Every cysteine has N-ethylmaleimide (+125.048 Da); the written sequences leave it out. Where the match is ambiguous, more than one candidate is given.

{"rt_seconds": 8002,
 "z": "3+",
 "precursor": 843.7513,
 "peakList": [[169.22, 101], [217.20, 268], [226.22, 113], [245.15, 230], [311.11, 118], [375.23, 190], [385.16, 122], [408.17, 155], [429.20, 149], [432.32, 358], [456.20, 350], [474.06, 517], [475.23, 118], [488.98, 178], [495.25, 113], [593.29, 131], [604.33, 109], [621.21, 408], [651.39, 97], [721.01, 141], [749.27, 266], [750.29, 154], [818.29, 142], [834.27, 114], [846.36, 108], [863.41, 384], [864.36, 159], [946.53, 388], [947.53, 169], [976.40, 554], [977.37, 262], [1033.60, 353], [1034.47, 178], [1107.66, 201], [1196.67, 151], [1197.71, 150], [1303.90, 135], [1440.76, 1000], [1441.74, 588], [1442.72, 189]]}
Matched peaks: 651.39 is y(5), 946.53 is y(8) +PVV, 1033.60 is y(9) +S, 1196.67 is y(10) +Y, 1440.76 is y(12) +PF, 721.01 is y(12)^2, 834.27 is y(14)^2 +LL, 1107.66 is y(19)^2, 474.06 is b(4), 621.21 is b(5) +F, 311.11 is b(5)^2, 749.27 is b(6) +Q, 863.41 is b(7) +N, 432.32 is b(7)^2, 976.40 is b(8) +L, 385.16 is b(3)-H2O, 456.20 is b(4)-H2O, 846.36 is b(7)-NH3, 375.23 is b(6)^2 or a(3), 475.23 is b(4) isotope, 750.29 is b(6) isotope, 864.36 is b(7) isotope, 947.53 is y(8) isotope, 977.37 is b(8) isotope, 1034.47 is y(9) isotope, 1441.74 is y(12) isotope
First choice: CSSAFQNLLPFYSPVVEDFIK, confident
Chemical formula: C119H173N25O34S; Error: +0.9 ppm; Intensity explained: 77%; Backbone bonds with an ion: 11 of 20; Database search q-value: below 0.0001; Order not fixed by the main ion series: C1-S2, S3-A4, P10-F11, P14-V16, E17-K21

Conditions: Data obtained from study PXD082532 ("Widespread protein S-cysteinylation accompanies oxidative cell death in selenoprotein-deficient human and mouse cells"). Species listed for the study: Homo sapiens and Mus musculus. The study asks whether disrupting selenocysteine metabolism upstream of GPX4 drives oxidative cell death, measuring protein S-cysteinylation. PSTK-knockout human HT-1080 cells and Txnrd1-knockout mouse Pfa1 cells were treated with or without buthionine sulfoximine to deplete glutathione, in the presence of liproxstatin-1, and cysteinylated, NEM-capped and unmodified cysteines were quantified in the same run. Experimental condition: extract: in-gel tryptic digest. Protein digestion was performed with trypsin. MS/MS on Orbitrap Fusion Lumos, fragmentation by HCD. Fragment tolerance: 0.5 m/z.